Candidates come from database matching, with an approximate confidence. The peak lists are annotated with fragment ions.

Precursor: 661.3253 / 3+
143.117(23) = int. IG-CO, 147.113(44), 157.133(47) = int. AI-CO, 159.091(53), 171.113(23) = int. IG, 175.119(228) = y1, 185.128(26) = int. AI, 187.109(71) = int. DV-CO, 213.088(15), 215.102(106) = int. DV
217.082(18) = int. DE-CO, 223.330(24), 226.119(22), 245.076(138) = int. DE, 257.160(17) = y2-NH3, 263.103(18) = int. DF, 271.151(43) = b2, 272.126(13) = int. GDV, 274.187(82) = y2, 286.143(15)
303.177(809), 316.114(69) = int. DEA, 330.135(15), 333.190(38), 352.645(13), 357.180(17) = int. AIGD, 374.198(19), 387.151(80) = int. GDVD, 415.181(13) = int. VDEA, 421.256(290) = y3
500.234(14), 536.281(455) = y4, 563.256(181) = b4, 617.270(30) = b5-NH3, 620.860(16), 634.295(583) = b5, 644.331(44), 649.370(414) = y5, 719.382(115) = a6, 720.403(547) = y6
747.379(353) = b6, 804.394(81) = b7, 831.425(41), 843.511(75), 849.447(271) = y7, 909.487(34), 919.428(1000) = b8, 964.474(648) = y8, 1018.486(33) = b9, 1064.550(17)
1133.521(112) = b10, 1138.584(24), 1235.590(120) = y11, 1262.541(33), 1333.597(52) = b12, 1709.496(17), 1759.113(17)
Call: NRYEAIGDVDEAIDFVR
Probability: 99%
Modified residues: none
Elemental formula: C86H132N24O30
Monoisotopic mass: 1980.9541 Da
Matched intensity: 82%
Bond coverage: 14 of 16
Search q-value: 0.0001
Protein match: L-glutamate gamma-semialdehyde dehydrogenase (rocA, A0A060HLX1)
Protein positions: 128-144
Species: Nitrososphaera viennensis
Precursor neutral mass: 1980.954 Da
Order taken from the database: N1-R2, Y3-E4

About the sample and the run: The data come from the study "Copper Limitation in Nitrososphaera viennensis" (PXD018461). Sampled organism(s): Nitrososphaera viennensis EN76. The sample: strain: EN76; material: cells; treatment: copper limitation (TETA chelator); time: 13 days; extract: TRIzol protein extract. Proteins were subjected to digestion with trypsin. The instrument in this experiment was Q Exactive Plus. The software merged each recognised isotope cluster into one peak at charge 1.